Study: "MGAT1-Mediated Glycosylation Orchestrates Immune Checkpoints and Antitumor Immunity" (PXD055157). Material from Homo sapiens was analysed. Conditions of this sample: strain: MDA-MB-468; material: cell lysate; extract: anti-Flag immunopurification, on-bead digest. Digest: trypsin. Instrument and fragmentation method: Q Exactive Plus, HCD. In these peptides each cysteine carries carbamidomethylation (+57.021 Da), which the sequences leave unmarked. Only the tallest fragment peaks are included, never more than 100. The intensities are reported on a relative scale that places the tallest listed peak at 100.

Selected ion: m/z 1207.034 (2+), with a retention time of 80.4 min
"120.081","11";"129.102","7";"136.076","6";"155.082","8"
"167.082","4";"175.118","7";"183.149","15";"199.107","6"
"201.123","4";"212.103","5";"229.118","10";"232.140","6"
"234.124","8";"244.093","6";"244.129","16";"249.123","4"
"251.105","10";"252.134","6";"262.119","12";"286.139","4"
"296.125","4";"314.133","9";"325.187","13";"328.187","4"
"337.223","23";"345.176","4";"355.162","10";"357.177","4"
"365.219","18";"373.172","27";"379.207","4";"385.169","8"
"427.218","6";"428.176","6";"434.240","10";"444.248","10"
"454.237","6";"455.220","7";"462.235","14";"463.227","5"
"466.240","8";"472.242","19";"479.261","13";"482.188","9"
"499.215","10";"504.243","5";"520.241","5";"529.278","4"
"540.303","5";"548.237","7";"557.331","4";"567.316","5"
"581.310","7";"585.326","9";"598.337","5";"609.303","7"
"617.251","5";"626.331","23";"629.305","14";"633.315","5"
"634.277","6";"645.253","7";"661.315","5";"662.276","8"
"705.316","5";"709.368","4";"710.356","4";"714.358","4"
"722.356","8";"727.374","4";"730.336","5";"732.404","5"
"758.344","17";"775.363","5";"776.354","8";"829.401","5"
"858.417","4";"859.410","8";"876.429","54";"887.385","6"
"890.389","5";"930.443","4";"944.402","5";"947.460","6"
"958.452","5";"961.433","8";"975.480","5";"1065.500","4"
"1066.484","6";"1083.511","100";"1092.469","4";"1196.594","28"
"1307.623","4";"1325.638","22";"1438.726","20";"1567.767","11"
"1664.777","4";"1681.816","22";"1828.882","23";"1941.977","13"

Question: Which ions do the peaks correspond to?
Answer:
251.105	y2+
722.356	y6+
876.429	y8+
947.460	y9+
212.103	b2+
428.176	b4+
499.215	b5+
662.276	b6+
775.363	b7+
890.389	b8+
961.433	b9+
1092.469	b10+
858.417	y8-H2O+
859.410	y8-NH3+
930.443	y9-NH3+
296.125	b3-NH3+
482.188	b5-NH3+
645.253	b6-NH3+
758.344	b7-NH3+
944.402	b9-NH3+
252.134	internal PGP
314.133	internal PTD
325.187	internal PIN
355.162	internal EAPG
365.219	internal PGPI
385.169	internal PTDA
479.261	internal PGPIN
548.237	internal PTDAY
626.331	internal PGPINF
661.315	internal PTDAYL
120.081	imm. F
136.076	imm. Y

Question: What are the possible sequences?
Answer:
- NPTDAYLDAMMNEAPGPINFTM	99%

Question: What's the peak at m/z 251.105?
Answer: m/z 251.105 corresponds to y2+, i.e. the last 2 residues (TM), charge 1+.

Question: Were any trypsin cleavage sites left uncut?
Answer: No.

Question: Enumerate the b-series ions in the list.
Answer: b2, b4, b5, b6, b7, b8, b9 and b10.